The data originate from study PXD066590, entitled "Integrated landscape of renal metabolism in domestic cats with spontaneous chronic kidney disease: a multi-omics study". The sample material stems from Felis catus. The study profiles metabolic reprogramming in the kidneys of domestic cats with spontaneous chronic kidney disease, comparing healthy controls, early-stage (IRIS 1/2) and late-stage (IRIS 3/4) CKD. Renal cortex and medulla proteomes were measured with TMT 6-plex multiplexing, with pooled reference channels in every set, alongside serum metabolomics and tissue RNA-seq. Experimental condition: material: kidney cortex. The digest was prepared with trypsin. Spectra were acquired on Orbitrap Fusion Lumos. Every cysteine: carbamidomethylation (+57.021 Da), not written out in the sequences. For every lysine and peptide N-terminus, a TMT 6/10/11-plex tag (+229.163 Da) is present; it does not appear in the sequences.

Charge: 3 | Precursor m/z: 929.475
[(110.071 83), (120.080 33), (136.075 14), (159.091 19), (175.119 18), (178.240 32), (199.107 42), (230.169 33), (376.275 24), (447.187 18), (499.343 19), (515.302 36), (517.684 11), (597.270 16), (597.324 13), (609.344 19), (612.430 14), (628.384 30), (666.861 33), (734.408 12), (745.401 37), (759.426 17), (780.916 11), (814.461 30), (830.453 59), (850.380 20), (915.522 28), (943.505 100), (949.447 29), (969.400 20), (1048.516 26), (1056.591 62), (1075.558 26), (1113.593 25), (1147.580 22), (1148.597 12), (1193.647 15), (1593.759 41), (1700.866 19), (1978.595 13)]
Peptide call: IGDLWELHPSFDVVVNCSGLGSR, probability 99%
Molecular formula: C121[13C]4H193N32[15N]O37S
Monoisotopic mass: 2785.4060 Da
Intensity explained: 55%
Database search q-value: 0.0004
Organism: Felis catus
Order not fixed by the main ion series: I1-D3, P9-D12, N16-S22
Ion assignments:
m/z 943.505: b6
m/z 110.071: immonium H
m/z 1056.591: b7
m/z 1593.759: y15
m/z 515.302: b3
m/z 120.080: immonium F
m/z 230.169: intact tag
m/z 628.384: b4
m/z 814.461: b5
m/z 949.447: y9
m/z 1048.516: y10
m/z 1147.580: y11
m/z 850.380: y8
m/z 159.091: immonium W
m/z 175.119: y1
m/z 447.187: int(PSFD)
m/z 1193.647: b8
m/z 597.324: b8++